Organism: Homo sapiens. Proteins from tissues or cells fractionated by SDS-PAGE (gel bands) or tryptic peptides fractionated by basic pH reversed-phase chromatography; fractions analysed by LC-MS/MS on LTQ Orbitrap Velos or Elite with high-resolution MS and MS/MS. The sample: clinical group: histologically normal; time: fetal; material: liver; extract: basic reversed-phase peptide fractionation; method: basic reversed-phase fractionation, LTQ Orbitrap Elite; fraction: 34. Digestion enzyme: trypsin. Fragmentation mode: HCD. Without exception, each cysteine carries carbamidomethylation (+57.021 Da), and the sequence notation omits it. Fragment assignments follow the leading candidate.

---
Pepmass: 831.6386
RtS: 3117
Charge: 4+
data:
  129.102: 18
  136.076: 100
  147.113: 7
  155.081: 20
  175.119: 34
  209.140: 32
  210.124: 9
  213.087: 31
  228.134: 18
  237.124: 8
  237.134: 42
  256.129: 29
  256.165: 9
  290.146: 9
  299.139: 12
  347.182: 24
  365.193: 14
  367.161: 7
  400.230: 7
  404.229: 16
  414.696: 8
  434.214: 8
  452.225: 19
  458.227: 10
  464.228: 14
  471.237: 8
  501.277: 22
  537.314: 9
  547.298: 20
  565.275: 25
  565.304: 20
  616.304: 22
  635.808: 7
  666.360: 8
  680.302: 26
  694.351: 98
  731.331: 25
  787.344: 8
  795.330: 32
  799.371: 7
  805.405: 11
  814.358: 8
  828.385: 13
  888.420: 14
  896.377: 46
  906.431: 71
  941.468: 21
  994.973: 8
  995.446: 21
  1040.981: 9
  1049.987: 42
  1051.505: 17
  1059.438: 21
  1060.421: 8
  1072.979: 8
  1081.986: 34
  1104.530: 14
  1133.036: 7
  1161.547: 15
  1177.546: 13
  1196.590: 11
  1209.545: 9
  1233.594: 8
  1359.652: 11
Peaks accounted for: y1 at 175.119, y4 at 464.228, y5 at 565.275, y6 at 680.302, y7 at 795.330, y8 at 896.377, y9 at 1059.438, y19++ at 1081.986, y22++ at 1209.545, b2 at 237.134, b3 at 365.193, b4 at 452.225, b5 at 565.304, b6 at 694.351, b8 at 906.431, b11 at 1161.547, b19++ at 994.973, b20++ at 1051.505, b21++ at 1133.036, y4-CH4SO at 400.230, y5-CH4SO at 501.277, y6-CH4SO at 616.304, y7-CH4SO at 731.331, y9-CH4SO at 995.446, y19-CH4SO++ at 1049.987, y19-H2O++ at 1072.979, y22-CH4SO++ at 1177.546, b3-H2O at 347.182, b4-H2O at 434.214, b5-H2O at 547.298, b8-H2O at 888.420, a2 at 209.140, a5 at 537.314, a6 at 666.360, PG internal at 155.081, PD internal at 213.087, VQ internal at 228.134, PGT internal at 256.129, PDPG internal at 367.161, QSLE internal at 458.227, Imm-Y at 136.076
Top hit: HVQSLEPDPGTPGSERTEALYYTDDTAM[+15.9949]AR, probability 99%
Modified residues: oxidation on M28
Elemental formula: C140H215N39O53S
Calculated mass: 3322.5048 Da
Intensity explained: 81%
Neutral mass: 3322.525 Da
Order not fixed by the main ion series: H1-V2, P7-D8, P9-T11, P12-A19, A27-A29